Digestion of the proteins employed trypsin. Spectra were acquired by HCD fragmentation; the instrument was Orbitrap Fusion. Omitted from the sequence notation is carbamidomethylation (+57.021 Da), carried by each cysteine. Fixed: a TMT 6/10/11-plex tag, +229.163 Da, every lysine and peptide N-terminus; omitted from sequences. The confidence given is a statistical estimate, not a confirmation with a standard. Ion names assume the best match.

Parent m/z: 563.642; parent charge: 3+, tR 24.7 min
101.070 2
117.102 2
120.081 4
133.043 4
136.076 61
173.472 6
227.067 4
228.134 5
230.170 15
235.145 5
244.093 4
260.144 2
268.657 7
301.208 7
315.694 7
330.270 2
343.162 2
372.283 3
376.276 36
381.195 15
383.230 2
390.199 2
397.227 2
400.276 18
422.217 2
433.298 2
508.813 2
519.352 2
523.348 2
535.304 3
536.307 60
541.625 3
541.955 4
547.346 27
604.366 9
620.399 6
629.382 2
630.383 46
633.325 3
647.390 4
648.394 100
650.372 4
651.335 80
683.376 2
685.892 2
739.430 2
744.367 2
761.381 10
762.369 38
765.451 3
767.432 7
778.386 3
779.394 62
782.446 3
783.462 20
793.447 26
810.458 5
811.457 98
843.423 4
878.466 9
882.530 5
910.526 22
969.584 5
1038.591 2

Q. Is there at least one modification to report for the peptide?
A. Modifications to report: none.

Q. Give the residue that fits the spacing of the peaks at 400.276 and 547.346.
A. The gap comes to 147.070. The residue that fits is phenylalanine (F), residue mass 147.068.

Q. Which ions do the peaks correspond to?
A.
b(4) 648.394
b(5) 811.457
y(3) 651.335
y(4) 779.394
Imm-Y 136.076
y(2) 536.307
b(4)-H2O 630.383
y(4)-NH3 762.369
y(1) 376.276
b(3) 547.346
b(5)-H2O 793.447
b(6) 910.526
a(5) 783.462
b(2) 400.276
y(4)-H2O++ 381.195
intact tag 230.170
y(4)-H2O 761.381
y(5) 878.466
b(1) 301.208
y(2)++ 268.657
a(4) 620.399
int VQ 228.134
a(6) 882.530
int QD 244.093
Imm-C(cam) 133.043
Imm-F 120.081
a(2) 372.283
y(3)-H2O 633.325
y(4)++ 390.199
a(3) 519.352
int VQD 343.162
y(2)-NH3++ 260.144
Imm-Q 101.070
b(7) 1038.591

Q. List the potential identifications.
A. AVFTYVQDCK
Assignment confidence: 0.99

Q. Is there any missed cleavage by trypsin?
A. No missed sites.